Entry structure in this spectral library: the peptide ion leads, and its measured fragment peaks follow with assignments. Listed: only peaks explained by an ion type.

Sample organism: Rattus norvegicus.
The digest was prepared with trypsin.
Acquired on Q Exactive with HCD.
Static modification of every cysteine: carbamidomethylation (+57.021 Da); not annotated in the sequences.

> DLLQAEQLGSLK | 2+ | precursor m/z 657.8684
147.113 19 y1
201.123 100 a2
229.118 61 b2
329.146 8 int QAE
342.203 12 b3
347.229 7 y3
404.249 17 y4
517.334 8 y5
628.365 6 y6-NH3
645.393 10 y6
774.430 15 y7
845.473 58 y8
955.515 6 y9-H2O
956.500 25 y9-NH3
973.526 33 y9
Assignment confidence: very strong

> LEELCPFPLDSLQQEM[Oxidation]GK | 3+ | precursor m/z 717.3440
147.113 61 y1
215.140 60 a2
243.134 100 b2
326.171 73 int PLD
351.172 29 y3
372.178 70 b3
403.165 30 int ELC
405.160 29 int CPF
480.207 37 y4
485.266 35 b4
608.271 35 y5
631.305 36 y11^2
645.294 43 b5
719.302 42 y6-NH3
736.332 66 y6
742.357 31 b6
889.405 58 b7
936.438 32 y8
1051.463 55 y9
1164.555 30 y10
1197.609 39 y11-CH4SO
1261.604 88 y11
Assignment confidence: very strong

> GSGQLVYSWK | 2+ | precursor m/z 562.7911
145.061 28 b2
147.113 100 y1
159.092 42 W immonium
184.072 27 b3-H2O
273.119 17 int SGQ
299.170 21 int GQL
312.131 19 b4-H2O
333.193 30 y2
420.223 35 y3
565.272 15 y4-H2O
583.284 77 y4
682.360 60 y5
795.439 41 y6
923.493 16 y7
Assignment confidence: very strong

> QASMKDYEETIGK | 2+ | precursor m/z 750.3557
147.113 36 y1
172.108 18 a2
182.093 11 b2-H2O
183.077 9 b2-NH3
186.123 20 y2-H2O
200.102 22 b2
204.134 100 y2
269.125 10 b3-H2O
287.135 17 b3
317.218 24 y3
400.163 8 b4-H2O
418.266 15 y4
644.266 10 b6-NH3
741.344 24 prec-H2O^2
741.844 31 prec-NH3^2
839.406 12 y7
954.436 22 y8
1165.476 8 b10-H2O
1300.599 17 y11
Assignment confidence: very strong

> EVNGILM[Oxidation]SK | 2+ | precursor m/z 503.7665
147.113 56 y1
201.124 100 a2
211.108 19 b2-H2O
229.118 14 b2
234.146 18 y2
325.150 17 b3-H2O
381.180 24 y3
382.171 29 b4-H2O
494.265 75 y4
590.324 25 y5-NH3
664.367 24 y6
714.413 27 y7-CH4SO
778.413 37 y7
Assignment confidence: very strong